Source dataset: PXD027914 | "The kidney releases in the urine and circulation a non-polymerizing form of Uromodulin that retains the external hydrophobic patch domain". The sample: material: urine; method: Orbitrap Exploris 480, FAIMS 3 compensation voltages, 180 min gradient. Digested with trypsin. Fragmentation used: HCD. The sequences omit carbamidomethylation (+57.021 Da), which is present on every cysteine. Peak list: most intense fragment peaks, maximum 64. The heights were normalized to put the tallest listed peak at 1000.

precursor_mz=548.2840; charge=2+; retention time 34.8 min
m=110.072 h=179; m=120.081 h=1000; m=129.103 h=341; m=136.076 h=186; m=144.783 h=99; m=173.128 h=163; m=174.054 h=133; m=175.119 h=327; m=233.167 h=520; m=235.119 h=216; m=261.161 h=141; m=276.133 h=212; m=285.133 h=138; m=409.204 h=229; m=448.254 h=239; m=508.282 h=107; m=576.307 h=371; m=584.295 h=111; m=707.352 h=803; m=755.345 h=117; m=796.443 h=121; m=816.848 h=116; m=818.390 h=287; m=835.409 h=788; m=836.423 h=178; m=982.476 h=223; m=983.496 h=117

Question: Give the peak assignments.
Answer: y1 +R = 175.12 | y4 +ATT = 448.25 | y5 +Q = 576.31 | y6 +M = 707.35 | y7 +Q = 835.41 | y8 +F = 982.48 | b2 +IF = 261.16 | y7-17 = 818.39 | y7-18^2+ = 409.20 | a2 = 233.17 | FQ internal = 276.13 | immonium F = 120.08

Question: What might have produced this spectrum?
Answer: IFQMQATTR
How sure: 0.99

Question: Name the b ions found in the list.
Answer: b2.